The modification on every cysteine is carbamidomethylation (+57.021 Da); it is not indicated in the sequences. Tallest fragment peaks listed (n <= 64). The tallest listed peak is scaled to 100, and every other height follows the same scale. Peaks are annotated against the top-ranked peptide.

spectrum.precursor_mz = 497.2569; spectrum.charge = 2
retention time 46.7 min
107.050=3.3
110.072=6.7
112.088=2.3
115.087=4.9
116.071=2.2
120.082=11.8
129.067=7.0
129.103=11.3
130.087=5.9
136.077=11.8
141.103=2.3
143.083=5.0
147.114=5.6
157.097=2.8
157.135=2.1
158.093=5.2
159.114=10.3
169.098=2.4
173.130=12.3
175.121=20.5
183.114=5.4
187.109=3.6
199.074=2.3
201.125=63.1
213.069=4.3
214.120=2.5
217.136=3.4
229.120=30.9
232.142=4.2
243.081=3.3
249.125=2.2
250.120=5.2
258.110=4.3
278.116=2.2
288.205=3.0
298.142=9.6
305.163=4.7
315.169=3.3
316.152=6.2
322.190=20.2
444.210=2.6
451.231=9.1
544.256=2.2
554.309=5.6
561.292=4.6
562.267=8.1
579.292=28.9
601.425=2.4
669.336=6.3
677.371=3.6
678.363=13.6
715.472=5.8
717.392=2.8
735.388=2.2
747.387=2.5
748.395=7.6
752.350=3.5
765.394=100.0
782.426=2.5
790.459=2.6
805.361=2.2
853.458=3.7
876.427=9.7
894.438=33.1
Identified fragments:
175.121 → y1 +R
322.190 → y2 +F
451.231 → y3 +E
579.292 → y4 +Q
678.363 → y5 +V
765.394 → y6 +S
894.438 → y7 +E
229.120 → b2 +VE
316.152 → b3 +S
158.093 → y1-NH3
305.163 → y2-NH3
562.267 → y4-NH3
747.387 → y6-H2O
876.427 → y7-H2O
298.142 → b3-H2O
201.125 → a2
159.114 → int SV-CO
169.098 → int SV-H2O
187.109 → int SV
258.110 → int QE
315.169 → int SVQ
444.210 → int ESVQ
112.088 → immonium R-NH3
120.082 → immonium F
Peptide call: VESVQEFR
How sure: near certain, 99%
Modified residues: none | Chemical formula: C43H68N12O15 | Share of listed intensity explained: 69% | Backbone bonds with an ion: 7 of 7 | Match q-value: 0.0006 | Species: Bombyx mori | Residues the ladder does not order: none

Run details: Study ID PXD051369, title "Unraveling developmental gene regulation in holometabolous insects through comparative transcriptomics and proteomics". Taxonomy: Bombyx mori. Recorded for this sample: material: whole animal; time: egg, freshly laid (white); stage: egg. The peptides result from digestion with trypsin. MS instrument: Orbitrap Exploris 480 | fragmentation: HCD.